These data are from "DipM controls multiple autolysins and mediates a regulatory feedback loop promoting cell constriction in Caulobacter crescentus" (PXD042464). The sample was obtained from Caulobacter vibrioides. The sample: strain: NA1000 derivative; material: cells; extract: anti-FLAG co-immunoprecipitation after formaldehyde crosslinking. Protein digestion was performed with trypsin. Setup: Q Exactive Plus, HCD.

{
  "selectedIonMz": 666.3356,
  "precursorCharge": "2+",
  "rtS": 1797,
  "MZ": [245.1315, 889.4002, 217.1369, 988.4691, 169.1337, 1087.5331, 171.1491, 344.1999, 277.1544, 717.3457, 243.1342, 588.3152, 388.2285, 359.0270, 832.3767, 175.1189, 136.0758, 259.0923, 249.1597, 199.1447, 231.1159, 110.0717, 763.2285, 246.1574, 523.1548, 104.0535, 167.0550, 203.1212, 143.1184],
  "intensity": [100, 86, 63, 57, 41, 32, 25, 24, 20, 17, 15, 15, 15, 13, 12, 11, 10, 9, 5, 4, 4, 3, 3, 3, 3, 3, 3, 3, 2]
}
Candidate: LMVVGDEAEAAAR (high, 99%)
PTMs: none
Explained intensity: 79%
Source protein: Porphyromonas-type peptidyl-arginine deiminase (CCNA_00211, A0A0H3C5E1)
Residues: 54-66
Measured neutral mass: 1330.657 Da
Order taken from the database: L1-M2, A8-E9
Labelled peaks: 175.1189 y1, 246.1574 y2, 388.2285 y4, 588.3152 y6, 717.3457 y7, 832.3767 y8, 889.4002 y9, 988.4691 y10, 1087.5331 y11, 245.1315 b2, 344.1999 b3, 217.1369 a2, 171.1491 int VV-CO, 199.1447 int VV, 203.1212 int MV-CO, 231.1159 int MV, 104.0535 M immonium